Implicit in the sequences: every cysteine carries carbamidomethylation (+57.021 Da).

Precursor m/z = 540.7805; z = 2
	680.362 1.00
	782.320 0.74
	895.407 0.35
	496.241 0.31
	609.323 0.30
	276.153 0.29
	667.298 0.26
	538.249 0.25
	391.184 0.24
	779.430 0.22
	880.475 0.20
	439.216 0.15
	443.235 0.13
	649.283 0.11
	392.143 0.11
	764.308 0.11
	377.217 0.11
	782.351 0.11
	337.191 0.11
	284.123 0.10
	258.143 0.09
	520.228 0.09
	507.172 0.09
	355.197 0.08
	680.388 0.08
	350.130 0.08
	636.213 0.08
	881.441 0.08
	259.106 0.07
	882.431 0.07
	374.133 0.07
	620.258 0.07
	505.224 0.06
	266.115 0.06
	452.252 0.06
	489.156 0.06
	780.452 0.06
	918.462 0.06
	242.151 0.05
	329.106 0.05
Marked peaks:
276.153	y2 +EK
439.216	y3 +Y
496.241	y4 +G
609.323	y5 +L
680.362	y6 +A
779.430	y7 +V
880.475	y8 +T
258.143	y2-H2O
284.123	b3-H2O
242.151	int ALG
Ranked matches:
  EATVALGYEK (confidence 99%)
Calculated monoisotopic mass: 1079.5499 Da | Error: -3.2 ppm | Intensity explained: 41% | Bond coverage: 7 of 9 | Source protein: NADH-cytochrome b5 reductase 1 (cbr1, O74557) | Taxon: Schizosaccharomyces pombe | Neutral mass: 1079.546 Da | Order taken from the database: E1-A2, E9-K10

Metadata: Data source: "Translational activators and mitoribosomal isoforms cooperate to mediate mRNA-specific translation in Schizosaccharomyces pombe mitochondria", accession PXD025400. The sample was sourced from Schizosaccharomyces pombe 927. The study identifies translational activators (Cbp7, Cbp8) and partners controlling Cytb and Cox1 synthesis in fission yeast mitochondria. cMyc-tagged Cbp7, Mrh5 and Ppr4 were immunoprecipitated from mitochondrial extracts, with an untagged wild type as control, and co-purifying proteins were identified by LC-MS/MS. Sample details: material: mitochondria; extract: anti-cMyc immunoprecipitate. Cleavage enzyme: trypsin. Mass spectrometer used: timsTOF Pro.